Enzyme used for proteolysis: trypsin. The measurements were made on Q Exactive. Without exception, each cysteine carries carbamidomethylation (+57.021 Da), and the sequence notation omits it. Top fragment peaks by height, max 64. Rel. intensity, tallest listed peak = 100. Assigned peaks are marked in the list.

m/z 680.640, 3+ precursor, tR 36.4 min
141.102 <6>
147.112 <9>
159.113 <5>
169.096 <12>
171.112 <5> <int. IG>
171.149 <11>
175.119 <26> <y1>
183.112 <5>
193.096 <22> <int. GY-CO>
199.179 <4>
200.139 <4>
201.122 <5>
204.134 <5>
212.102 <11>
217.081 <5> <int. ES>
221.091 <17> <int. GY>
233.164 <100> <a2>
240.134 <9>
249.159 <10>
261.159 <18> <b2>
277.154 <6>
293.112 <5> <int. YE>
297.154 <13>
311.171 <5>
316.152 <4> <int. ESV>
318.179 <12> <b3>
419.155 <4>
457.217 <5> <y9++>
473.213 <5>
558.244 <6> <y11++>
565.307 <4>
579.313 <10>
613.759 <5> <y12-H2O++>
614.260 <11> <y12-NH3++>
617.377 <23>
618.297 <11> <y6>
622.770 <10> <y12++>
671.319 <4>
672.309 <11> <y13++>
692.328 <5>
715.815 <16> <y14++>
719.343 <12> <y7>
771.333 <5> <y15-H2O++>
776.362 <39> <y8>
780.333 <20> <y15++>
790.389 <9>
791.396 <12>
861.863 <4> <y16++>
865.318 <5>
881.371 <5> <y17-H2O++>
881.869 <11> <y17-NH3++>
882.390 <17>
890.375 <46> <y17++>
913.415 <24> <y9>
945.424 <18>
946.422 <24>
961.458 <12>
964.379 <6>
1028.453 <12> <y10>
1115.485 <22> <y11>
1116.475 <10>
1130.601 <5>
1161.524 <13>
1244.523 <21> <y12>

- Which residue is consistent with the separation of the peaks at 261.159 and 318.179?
  Between the peaks lies a gap of 57.020, matching glycine (G), for which the residue mass is 57.021.

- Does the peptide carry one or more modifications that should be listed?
  None.

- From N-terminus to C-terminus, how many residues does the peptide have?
  The peptide has 19 residues.

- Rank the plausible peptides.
  1) FIGYESVESDHGTGGNTNR: very strong, 99%

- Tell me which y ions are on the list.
  y1, y6, y7, y8, y9, y10, y11, y12, y13, y14, y15, y16 and y17.

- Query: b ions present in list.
  b2 and b3.

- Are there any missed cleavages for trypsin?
  None were missed.